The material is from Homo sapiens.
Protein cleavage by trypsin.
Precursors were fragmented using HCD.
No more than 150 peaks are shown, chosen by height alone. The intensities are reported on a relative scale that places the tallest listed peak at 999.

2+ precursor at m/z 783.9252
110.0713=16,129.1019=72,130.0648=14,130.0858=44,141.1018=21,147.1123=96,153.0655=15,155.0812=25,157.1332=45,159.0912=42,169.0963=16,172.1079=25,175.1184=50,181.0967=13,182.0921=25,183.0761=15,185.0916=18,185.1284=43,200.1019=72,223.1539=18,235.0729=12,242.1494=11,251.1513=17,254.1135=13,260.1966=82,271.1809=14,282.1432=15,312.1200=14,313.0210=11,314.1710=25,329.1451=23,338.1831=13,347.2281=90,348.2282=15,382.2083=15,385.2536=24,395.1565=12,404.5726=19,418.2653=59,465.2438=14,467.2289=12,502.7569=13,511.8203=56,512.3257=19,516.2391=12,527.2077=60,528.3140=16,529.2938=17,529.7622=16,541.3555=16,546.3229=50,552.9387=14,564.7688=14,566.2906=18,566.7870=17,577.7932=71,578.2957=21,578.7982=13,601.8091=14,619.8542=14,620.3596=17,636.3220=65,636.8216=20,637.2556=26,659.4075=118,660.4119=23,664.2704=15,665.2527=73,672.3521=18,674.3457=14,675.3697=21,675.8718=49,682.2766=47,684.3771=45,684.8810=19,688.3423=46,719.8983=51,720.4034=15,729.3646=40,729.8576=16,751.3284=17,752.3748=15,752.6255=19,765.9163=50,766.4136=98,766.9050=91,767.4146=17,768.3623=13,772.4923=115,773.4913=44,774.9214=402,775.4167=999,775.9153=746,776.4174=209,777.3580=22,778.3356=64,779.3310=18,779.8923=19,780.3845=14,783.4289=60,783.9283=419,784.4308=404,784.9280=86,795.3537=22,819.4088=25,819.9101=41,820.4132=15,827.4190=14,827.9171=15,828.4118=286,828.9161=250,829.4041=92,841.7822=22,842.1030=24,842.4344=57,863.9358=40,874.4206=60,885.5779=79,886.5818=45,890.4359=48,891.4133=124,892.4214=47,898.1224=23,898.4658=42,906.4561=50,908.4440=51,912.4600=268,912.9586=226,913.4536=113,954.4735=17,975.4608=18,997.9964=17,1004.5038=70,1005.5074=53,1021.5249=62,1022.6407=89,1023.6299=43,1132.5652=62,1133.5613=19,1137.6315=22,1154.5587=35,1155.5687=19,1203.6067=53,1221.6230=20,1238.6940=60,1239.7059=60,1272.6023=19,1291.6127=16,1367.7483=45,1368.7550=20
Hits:
- QAETDHLILQASLK (prob. 99%)
Molecular formula: C68H115N19O23; Calculated monoisotopic mass: 1565.8413 Da; Precursor mass error: -3.5 ppm; Intensity explained: 64%; Cleavages seen: 12 of 13; Protein match: GRIP and coiled-coil domain-containing protein 2 (GCC2, Q8IWJ2); Position in protein: 1237-1250; Species: Homo sapiens; Order taken from the database: T4-D5
Fragment annotation: 147.1123 -> y1; 260.1966 -> y2; 347.2281 -> y3; 418.2653 -> y4; 546.3229 -> y5; 659.4075 -> y6; 772.4923 -> y7; 885.5779 -> y8; 1022.6407 -> y9; 511.8203 -> y9++; 619.8542 -> y11++; 1367.7483 -> y12; 684.3771 -> y12++; 719.8983 -> y13++; 200.1019 -> b2; 329.1451 -> b3; 682.2766 -> b6; 795.3537 -> b7; 908.4440 -> b8; 1021.5249 -> b9; 129.1019 -> y1-H2O; 130.0858 -> y1-NH3; 528.3140 -> y5-H2O; 529.2938 -> y5-NH3; 675.3697 -> y12-H2O++; 675.8718 -> y12-NH3++; 182.0921 -> b2-H2O; 183.0761 -> b2-NH3; 312.1200 -> b3-NH3; 527.2077 -> b5-H2O; 664.2704 -> b6-H2O; 665.2527 -> b6-NH3; 777.3580 -> b7-H2O; 778.3356 -> b7-NH3; 890.4359 -> b8-H2O; 891.4133 -> b8-NH3; 1004.5038 -> b9-NH3; 502.7569 -> b9-NH3++; 1132.5652 -> b10-NH3; 566.2906 -> b10-H2O++; 1203.6067 -> b11-NH3; 601.8091 -> b11-H2O++; 172.1079 -> a2; 774.9214 -> prec-H2O++; 775.4167 -> prec-NH3++; 783.9283 -> prec++; 223.1539 -> internal HL-CO; 242.1494 -> internal LQ; 251.1513 -> internal HL; 110.0713 -> imm H; 348.2282 -> y3 isotope; 512.3257 -> y9++ isotope; 566.7870 -> b10-H2O++ isotope; 620.3596 -> y11++ isotope; 660.4119 -> y6 isotope; 684.8810 -> y12++ isotope; 720.4034 -> y13++ isotope; 773.4913 -> y7 isotope; 775.9153 -> prec-NH3++ isotope; 776.4174 -> prec-NH3++ 2nd isotope; 784.4308 -> prec++ isotope; 784.9280 -> prec++ 2nd isotope; 886.5818 -> y8 isotope; 892.4214 -> b8-NH3 isotope; 1005.5074 -> b9-NH3 isotope; 1133.5613 -> b10-NH3 isotope; 1368.7550 -> y12 isotope